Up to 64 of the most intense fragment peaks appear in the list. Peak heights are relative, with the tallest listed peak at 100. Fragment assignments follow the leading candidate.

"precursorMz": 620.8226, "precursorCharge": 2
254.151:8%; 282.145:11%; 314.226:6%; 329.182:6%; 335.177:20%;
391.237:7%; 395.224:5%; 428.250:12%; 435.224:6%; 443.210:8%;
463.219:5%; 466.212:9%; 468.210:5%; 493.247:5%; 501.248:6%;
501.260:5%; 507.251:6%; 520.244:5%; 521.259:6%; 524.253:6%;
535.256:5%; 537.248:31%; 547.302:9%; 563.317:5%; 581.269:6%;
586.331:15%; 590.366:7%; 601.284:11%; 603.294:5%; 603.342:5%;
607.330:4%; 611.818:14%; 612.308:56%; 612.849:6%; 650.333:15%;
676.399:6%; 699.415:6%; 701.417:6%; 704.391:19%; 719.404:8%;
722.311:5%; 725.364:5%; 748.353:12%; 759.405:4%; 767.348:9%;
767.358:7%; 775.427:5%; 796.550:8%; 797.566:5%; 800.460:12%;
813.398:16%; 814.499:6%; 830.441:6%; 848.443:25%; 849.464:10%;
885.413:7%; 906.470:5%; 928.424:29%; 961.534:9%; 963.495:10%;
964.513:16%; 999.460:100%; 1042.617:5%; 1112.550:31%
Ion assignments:
| m/z | ion |
|---|---|
| 335.177 | y(3) +GMK |
| 466.212 | y(4) +M |
| 537.248 | y(5) +A |
| 650.333 | y(6) +I |
| 813.398 | y(7) +Y |
| 928.424 | y(8) +D |
| 999.460 | y(9) +A |
| 1112.550 | y(10) +I |
| 428.250 | b(4) |
| 704.391 | b(6) +YI |
| 775.427 | b(7) +A |
| 906.470 | b(8) +M |
| 963.495 | b(9) +G |
| 676.399 | a(6) |
| 611.818 | precursor-H2O 2+ |
| 612.308 | precursor-NH3 2+ |
| 463.219 | internal-IADY |
Candidate sequences:
1. KIADYIAMGMK (tentative)
2. KLADYIAMGMK (tentative)
Precursor neutral mass: 1239.631 Da

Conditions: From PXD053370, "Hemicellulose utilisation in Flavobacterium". Sample from Flavobacterium sp. F52. Conditions of this sample: material: whole cells; medium: minimal A medium with glucose. Digest: trypsin. Instrument | Orbitrap Fusion.